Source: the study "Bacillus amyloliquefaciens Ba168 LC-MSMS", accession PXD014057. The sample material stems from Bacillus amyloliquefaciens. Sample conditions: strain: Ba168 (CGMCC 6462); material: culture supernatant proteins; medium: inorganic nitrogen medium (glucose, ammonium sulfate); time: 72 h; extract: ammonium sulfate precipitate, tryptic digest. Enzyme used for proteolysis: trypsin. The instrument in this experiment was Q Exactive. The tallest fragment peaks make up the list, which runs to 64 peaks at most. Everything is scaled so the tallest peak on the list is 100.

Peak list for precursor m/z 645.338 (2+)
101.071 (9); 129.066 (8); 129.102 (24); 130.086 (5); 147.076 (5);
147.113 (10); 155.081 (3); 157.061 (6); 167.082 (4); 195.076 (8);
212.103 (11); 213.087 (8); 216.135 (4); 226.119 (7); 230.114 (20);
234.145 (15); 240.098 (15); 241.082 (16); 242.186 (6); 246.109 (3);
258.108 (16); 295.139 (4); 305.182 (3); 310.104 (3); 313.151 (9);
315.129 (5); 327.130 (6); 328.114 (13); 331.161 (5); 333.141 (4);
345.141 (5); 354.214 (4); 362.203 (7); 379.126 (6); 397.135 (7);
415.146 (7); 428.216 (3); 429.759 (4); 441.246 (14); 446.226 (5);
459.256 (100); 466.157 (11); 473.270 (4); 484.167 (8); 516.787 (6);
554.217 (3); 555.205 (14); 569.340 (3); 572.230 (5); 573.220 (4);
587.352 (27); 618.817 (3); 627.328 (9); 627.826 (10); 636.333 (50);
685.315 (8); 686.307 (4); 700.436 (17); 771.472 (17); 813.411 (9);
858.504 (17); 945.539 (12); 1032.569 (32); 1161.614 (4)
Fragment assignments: y1 at 147.113, y2 at 234.145, y3 at 305.182, y4 at 362.203, y5 at 459.256, y6 at 587.352, y7 at 700.436, y8 at 771.472, y9 at 858.504, y9++ at 429.759, y10 at 945.539, y10++ at 473.270, y11 at 1032.569, y11++ at 516.787, y12 at 1161.614, b2 at 258.108, b3 at 345.141, y1-H2O at 129.102, y1-NH3 at 130.086, y2-H2O at 216.135, y5-H2O at 441.246, y6-H2O at 569.340, b2-H2O at 240.098, b2-NH3 at 241.082, b3-H2O at 327.130, b3-NH3 at 328.114, b4-NH3 at 415.146, b6-H2O at 572.230, b6-NH3 at 573.220, b7-H2O at 685.315, b8-H2O at 813.411, a1 at 101.071, a2 at 230.114, p-H2O++ at 636.333, internal GA at 129.066, internal PG at 155.081, internal PGA at 226.119, internal LK at 242.186, internal SSA at 246.109, internal PGAS at 313.151, internal SSSA at 333.141, internal KPGA at 354.214
Best hit: QESSSALKPGASK (0.99)
Chemical formula: C53H92N16O21
Calculated monoisotopic mass: 1288.6623 Da
Explained intensity: 79%
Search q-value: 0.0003
Observed mass: 1288.661 Da
Order not shown by the fragments: none